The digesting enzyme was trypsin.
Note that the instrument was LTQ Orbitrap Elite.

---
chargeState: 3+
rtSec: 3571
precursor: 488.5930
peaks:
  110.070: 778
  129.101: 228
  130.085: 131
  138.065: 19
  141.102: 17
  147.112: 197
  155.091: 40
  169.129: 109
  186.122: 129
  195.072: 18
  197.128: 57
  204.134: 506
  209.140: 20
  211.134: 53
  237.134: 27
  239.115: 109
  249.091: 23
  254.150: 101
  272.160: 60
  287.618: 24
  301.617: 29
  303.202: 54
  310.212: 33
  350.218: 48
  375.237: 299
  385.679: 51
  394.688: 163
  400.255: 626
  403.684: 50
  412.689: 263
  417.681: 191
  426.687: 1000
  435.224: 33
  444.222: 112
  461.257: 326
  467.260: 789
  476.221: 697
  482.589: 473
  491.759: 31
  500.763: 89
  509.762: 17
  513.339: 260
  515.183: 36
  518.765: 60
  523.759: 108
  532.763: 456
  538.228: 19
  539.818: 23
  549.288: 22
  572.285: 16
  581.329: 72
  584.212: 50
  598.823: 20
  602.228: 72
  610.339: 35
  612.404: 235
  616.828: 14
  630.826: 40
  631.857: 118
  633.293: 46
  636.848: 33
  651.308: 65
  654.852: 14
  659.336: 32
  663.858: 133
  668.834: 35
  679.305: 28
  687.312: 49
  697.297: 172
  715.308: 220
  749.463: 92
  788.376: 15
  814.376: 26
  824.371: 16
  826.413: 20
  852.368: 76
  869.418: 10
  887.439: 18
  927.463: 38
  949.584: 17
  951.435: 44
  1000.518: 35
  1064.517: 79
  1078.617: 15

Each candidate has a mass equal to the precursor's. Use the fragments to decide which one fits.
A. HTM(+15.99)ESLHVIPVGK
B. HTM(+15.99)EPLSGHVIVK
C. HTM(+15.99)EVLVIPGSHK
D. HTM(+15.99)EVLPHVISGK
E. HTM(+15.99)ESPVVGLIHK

A, peptide HTM(+15.99)ESLHVIPVGK. Counting the matched b and y ions gives 24 for A, 8 for B, 9 for C, 10 for D and 10 for E.

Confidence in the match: 0.99
Peak annotations: 147.112 y1 +K | 204.134 y2 +G | 303.202 y3 +V | 400.255 y4 +P | 513.339 y5 +I | 612.404 y6 +V | 749.463 y7 +H | 375.237 y7^2 | 949.584 y9 +SL | 1078.617 y10 +E | 539.818 y10^2 | 663.858 y12^2 +TM(+15.99) | 239.115 b2 +HT | 602.228 b5 +M(+15.99)ES | 301.617 b5^2 | 715.308 b6 +L | 852.368 b7 +H | 426.687 b7^2 | 951.435 b8 +V | 476.221 b8^2 | 1064.517 b9 +I | 532.763 b9^2 | 630.826 b11^2 +PV | 659.336 b12^2 +G | 129.101 y1-H2O | 130.085 y1-NH3 | 186.122 y2-H2O | 631.857 y12-CH4SO^2 | 654.852 y12-H2O^2 | 249.091 b4-H2O^2 | 538.228 b5-CH4SO | 584.212 b5-H2O | 651.308 b6-CH4SO | 697.297 b6-H2O | 417.681 b7-H2O^2 | 887.439 b8-CH4SO | 1000.518 b9-CH4SO | 523.759 b9-H2O^2 | 572.285 b10-H2O^2 | 687.312 a6 | 824.371 a7 | 467.260 precursor-CH4SO^3 | 482.589 precursor-H2O^3 | 197.128 internal PV | 209.140 internal HV-CO | 237.134 internal HV | 254.150 internal PVG | 310.212 internal VIP | 350.218 internal LHV | 110.070 imm H